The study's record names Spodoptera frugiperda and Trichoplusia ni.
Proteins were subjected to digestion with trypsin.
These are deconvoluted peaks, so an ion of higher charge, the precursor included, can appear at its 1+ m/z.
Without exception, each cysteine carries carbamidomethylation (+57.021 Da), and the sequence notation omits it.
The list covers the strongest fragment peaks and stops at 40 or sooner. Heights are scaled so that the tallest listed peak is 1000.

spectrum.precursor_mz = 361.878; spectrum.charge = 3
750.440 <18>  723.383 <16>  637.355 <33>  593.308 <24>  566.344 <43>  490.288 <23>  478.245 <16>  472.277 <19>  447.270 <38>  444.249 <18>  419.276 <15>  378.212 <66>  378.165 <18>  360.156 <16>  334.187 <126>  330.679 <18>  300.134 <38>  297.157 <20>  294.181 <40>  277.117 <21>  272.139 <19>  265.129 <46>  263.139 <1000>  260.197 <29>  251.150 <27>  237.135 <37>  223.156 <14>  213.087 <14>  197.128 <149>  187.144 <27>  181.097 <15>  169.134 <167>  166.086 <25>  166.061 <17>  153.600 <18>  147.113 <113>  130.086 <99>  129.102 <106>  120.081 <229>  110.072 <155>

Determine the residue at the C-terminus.
Lysine, i.e. K.

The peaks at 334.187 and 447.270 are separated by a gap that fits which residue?
The distance between the peaks is 113.083, which fits the residue mass of leucine or isoleucine (L/I), 113.084.

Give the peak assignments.
147.113 y1 +K
260.197 y2 +I
490.288 y4 +ET
637.355 y5 +F
750.440 y6 +L
444.249 y7 2+ +H
197.128 b2 +PV
334.187 b3 +H
447.270 b4 +L
723.383 b6 +FE
129.102 y1-H2O
130.086 y1-NH3
472.277 y4-H2O
237.135 y4-NH3 2+
169.134 a2
419.276 a4
223.156 internal HL-CO
251.150 internal HL
277.117 internal FE
360.156 internal FET-H2O
378.165 internal FET
110.072 H immonium
120.081 F immonium

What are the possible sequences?
PVHLFETIK
Confidence in the match: 99%

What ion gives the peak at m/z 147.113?
The m/z 147.113 peak is y1, meaning the last residue (K), charge 1+.

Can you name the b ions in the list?
b2, b3, b4 and b6.

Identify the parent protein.
Uncharacterized protein LOC118279006 (LOC118279006, A0A9R0F3W3, Spodoptera frugiperda), residues 87 to 95.